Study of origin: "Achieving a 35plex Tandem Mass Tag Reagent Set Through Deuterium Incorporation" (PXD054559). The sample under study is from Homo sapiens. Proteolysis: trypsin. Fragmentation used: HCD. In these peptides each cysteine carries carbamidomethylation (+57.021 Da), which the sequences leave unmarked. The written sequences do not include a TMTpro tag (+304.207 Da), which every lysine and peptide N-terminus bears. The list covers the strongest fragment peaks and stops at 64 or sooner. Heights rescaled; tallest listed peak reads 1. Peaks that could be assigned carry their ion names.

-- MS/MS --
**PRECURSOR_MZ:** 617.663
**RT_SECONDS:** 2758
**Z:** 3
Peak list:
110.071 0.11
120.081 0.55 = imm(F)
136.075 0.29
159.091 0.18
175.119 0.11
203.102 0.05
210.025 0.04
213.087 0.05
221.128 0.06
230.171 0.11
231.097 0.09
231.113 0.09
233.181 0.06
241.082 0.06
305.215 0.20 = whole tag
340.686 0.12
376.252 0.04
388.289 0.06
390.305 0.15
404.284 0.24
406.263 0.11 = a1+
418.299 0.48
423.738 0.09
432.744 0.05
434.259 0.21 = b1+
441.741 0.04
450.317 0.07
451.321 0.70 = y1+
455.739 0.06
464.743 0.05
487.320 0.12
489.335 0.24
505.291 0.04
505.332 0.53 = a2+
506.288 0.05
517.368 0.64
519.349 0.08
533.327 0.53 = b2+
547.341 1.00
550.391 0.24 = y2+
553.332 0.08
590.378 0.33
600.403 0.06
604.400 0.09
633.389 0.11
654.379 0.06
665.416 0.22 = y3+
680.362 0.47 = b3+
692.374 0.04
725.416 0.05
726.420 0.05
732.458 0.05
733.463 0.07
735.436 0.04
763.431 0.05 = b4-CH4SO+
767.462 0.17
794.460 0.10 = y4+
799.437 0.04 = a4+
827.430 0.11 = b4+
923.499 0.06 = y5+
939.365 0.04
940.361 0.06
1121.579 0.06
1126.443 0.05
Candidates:
1. EVM(+15.99)FTEEDVK (prob. 0.99)
Molecular formula: C69[13C]14H133N13[15N]4O27S; Bonds covered: 9 of 9; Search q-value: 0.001